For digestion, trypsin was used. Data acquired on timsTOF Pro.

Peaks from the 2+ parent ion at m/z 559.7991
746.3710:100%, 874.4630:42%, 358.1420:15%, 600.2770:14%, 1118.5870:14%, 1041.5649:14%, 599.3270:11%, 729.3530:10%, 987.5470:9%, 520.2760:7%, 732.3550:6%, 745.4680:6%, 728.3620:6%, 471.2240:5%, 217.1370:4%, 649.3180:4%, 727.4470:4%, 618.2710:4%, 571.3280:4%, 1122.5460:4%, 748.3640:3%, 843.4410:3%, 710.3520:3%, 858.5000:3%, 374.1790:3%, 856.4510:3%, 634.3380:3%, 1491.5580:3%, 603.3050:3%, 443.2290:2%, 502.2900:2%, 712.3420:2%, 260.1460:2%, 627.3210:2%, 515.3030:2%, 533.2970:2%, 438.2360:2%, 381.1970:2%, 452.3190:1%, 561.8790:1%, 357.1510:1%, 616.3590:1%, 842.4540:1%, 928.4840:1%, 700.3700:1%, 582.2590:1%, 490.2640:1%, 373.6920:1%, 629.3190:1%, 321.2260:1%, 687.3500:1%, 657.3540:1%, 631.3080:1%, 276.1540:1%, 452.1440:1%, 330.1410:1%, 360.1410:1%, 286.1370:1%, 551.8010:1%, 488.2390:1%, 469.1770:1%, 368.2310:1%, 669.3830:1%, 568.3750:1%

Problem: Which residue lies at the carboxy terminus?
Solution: Lysine, written K.

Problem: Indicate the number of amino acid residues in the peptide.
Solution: Residue count: 9.

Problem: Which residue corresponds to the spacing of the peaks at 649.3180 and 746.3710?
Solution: The peaks are 97.0530 apart, matching proline (P) with residue mass 97.0528.

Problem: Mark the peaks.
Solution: y2 (276.1540), y4 (520.2760), y5 (649.3180), y6 (746.3710), y6++ (373.6920), y7 (874.4630), y8 (987.5470), b7 (843.4410), y5-H2O (631.3080), y6-H2O (728.3620), y7-H2O (856.4510), b6-H2O (712.3420), a2 (217.1370), parent (1118.5870), int(PEM) (358.1420), int(PEMI) (471.2240)

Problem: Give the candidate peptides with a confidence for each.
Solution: MLKPEMIEK
Confidence: 99%

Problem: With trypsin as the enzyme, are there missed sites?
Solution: No.

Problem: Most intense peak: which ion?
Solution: At m/z 746.3710: y6, corresponding to the last 6 residues (PEMIEK), charge 1+.